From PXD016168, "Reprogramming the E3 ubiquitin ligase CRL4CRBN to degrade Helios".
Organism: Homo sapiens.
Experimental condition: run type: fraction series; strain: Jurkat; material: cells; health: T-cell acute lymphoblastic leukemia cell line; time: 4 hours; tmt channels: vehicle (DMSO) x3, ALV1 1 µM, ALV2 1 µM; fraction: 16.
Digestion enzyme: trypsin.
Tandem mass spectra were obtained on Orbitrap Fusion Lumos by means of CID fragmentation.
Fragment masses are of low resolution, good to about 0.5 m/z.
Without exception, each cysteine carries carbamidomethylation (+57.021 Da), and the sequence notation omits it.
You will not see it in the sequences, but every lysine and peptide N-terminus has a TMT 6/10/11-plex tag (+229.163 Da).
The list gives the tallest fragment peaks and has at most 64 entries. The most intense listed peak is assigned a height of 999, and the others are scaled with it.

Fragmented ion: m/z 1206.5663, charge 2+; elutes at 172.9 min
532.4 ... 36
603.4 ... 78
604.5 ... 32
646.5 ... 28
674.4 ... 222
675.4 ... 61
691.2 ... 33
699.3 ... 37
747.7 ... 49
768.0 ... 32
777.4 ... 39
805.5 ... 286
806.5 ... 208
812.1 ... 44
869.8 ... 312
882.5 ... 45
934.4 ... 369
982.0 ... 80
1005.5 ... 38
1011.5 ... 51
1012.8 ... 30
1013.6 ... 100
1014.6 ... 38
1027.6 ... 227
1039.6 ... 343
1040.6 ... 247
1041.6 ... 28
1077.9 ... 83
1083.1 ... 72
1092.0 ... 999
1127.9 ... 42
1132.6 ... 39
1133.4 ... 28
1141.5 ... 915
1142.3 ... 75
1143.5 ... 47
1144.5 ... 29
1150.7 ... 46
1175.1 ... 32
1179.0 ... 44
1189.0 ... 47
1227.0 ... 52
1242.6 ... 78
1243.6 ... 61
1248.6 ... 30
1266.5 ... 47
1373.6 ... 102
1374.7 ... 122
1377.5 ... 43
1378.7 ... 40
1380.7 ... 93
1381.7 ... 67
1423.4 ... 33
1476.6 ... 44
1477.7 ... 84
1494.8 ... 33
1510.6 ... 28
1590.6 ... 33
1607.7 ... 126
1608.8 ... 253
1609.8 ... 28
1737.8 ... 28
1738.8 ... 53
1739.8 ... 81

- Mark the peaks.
  675.4: y(5)+
1373.6: y(11)+
1607.7: y(13)+
1738.8: y(14)+
532.4: b(3)+
603.4: b(4)+
674.4: b(5)+
805.5: b(6)+
1039.6: b(8)+
1380.7: b(11)+
1737.8: b(14)+
934.4: b(15)++
1248.6: b(10)-NH3+
646.5: a(5)+
777.4: a(6)+
1011.5: a(8)+
869.8: y(14)++ or b(14)++
604.5: b(4)+ isotope
1040.6: b(8)+ isotope
1381.7: b(11)+ isotope

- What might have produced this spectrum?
  SSQAAMPHPEDLEDEWEVI [0.99]

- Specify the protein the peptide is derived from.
  Tectonin beta-propeller repeat-containing protein 2 (TECPR2, O15040), residues 1393 to 1411.